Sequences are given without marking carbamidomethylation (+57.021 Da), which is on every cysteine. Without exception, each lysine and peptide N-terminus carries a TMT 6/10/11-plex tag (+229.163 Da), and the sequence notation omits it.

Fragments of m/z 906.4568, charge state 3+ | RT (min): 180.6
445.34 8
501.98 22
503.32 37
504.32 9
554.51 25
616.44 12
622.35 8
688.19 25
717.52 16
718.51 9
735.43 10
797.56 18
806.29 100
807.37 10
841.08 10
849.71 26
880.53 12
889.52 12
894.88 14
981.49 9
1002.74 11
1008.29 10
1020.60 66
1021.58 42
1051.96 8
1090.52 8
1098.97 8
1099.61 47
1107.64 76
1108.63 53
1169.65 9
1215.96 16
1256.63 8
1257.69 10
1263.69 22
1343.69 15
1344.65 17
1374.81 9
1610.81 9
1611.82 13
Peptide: TCMIATISPGISSCEYTLNTLR
Match probability: 0.99
Competing matches: none found
Mods: only the fixed ones | Elemental formula: C112[13C]4H194N29[15N]O38S3 | Theoretical neutral mass: 2716.3437 Da | Precursor error: +1.8 ppm | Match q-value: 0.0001 | Taxon: Homo sapiens | Order taken from the database: T1-M3, A5-I7, P9-I11, C14-E15, N19-T20, L21-R22
Ions assigned:
y4: 503.32
y4 isotope: 504.32
b8^2+: 554.51
y5: 616.44
b3: 622.35
b11^2+: 688.19
y6: 717.52
y6 isotope: 718.51
b4: 735.43
y14^2+: 806.29
y15^2+: 849.71
y7: 880.53
b6-H2O: 889.52
b7: 1020.60
b7 isotope: 1021.58
b17^2+: 1051.96
b8-NH3: 1090.52
b18-H2O^2+: 1098.97
b8: 1107.64
b8 isotope: 1108.63
y9: 1169.65
b20^2+: 1215.96
y10: 1256.63
y11: 1343.69
b11: 1374.81
y14: 1610.81

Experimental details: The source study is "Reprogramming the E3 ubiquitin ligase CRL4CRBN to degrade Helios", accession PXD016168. Derived from Homo sapiens. Recorded for this sample: run type: fraction series; strain: Jurkat; material: cells; health: T-cell acute lymphoblastic leukemia cell line; time: 4 hours; tmt channels: vehicle (DMSO) x3, ALV1 1 µM, ALV2 1 µM; fraction: 10. Digest: trypsin. The peptide ions were fragmented by CID; the mass spectrometer was Orbitrap Fusion Lumos. Low-resolution MS/MS; allow 0.5 m/z on fragment masses.